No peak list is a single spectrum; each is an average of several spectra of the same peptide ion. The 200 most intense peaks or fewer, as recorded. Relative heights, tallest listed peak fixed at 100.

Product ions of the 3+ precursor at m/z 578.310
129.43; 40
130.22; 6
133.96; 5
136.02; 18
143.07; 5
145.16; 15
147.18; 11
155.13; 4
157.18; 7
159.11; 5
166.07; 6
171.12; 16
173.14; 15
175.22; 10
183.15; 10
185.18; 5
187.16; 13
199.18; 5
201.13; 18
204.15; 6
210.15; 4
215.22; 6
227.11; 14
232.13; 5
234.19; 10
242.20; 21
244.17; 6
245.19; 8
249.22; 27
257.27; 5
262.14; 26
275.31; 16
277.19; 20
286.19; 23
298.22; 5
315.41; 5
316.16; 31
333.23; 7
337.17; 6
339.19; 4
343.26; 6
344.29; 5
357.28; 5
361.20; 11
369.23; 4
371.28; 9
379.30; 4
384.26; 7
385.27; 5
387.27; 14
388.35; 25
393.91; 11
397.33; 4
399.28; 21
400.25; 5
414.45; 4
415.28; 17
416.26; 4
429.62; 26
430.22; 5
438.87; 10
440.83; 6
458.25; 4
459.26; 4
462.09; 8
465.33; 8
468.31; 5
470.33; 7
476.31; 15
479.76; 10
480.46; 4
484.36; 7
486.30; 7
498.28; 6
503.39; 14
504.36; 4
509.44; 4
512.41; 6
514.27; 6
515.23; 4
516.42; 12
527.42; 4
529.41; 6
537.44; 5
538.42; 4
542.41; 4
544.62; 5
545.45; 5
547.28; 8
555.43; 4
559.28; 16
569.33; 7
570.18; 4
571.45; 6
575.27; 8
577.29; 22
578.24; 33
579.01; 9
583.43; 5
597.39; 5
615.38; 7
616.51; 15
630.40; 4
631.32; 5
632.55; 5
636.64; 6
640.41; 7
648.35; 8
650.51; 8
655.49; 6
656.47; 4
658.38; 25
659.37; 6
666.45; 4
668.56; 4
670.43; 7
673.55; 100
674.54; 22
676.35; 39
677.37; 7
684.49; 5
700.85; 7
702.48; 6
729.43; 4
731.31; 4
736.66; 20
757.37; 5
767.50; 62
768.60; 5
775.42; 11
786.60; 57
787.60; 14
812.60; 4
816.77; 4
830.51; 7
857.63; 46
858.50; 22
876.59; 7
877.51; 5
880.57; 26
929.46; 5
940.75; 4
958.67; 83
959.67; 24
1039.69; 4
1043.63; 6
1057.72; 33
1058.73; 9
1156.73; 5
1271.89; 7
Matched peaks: 673.55 -> y6; 958.67 -> y9; 786.60 -> y7; 857.63 -> y8; 676.35 -> b6; 1057.72 -> y10; 262.14 -> b2; 658.38 -> b6-18; 388.35 -> y3; 959.67 -> y9 isotope; 858.50 -> y8 isotope; 674.54 -> y6 isotope; 736.66 -> y14(2+); 275.31 -> y2; 559.28 -> b5-18 or b11(2+); 616.51 -> y5; 787.60 -> y7 isotope; 503.39 -> y4; 147.18 -> y1; 393.91 -> y7(2+); 775.42 -> b7; 438.87 -> b8(2+); 234.19 -> a2; 479.76 -> y9(2+); 1058.73 -> y10 isotope; 465.33 -> b9-18(2+); 677.37 -> b6 isotope; 333.23 -> b3; 1271.89 -> y12; 244.17 -> b2-18; 655.49 -> y6-18; 659.37 -> b6-18 isotope; 529.41 -> y10(2+); 757.37 -> b7-18; 1156.73 -> y11; 257.27 -> y2-18; 504.36 -> y4 isotope
Likeliest peptide: TC[Carbamidomethyl]AEDVVTALGLDLKK, 0.99
PTMs: carbamidomethylation on C2 | Formula: C74H129N19O26S | Calculated monoisotopic mass: 1731.9077 Da | Bond coverage: 14 of 15 | Stretches of unproven order: T1-C2

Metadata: The biological material was derived from Zea mays. For these spectra the fragmentation method was HCD. MS2 resolution: low (0.5 m/z tolerance).